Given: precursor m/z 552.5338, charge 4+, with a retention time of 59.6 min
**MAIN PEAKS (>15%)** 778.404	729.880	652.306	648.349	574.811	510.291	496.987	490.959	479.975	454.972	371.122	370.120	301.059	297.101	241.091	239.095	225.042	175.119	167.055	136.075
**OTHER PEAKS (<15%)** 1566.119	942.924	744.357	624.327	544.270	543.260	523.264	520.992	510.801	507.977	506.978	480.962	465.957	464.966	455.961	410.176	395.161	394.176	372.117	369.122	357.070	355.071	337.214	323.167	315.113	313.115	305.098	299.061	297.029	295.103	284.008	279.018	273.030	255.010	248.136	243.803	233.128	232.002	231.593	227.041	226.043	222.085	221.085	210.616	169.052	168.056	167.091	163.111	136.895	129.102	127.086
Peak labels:
immonium Y 136.075
y1 175.119
b3 410.176
y8²⁺ 510.291
b4 523.264
y9²⁺ 574.811
y10²⁺ 648.349
b5 652.306
y11²⁺ 729.880
y12²⁺ 778.404
Leading candidate: (cam)-THNLEPYFESFINNLRR
P(correct): 55%
Alternative assignments: TH(cam)NLEPYFESFINNLRR (prob. 15%); another sequence or form (prob. 30%)
Neutral mass: 2206.106 Da

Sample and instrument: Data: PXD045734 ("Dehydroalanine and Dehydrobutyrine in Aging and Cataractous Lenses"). Biological source: Homo sapiens. The sample: material: lens fiber cells; extract: urea-insoluble fraction; lens region: outer nucleus. Enzyme used for proteolysis: trypsin. MS instrument: Q Exactive | fragmentation: HCD.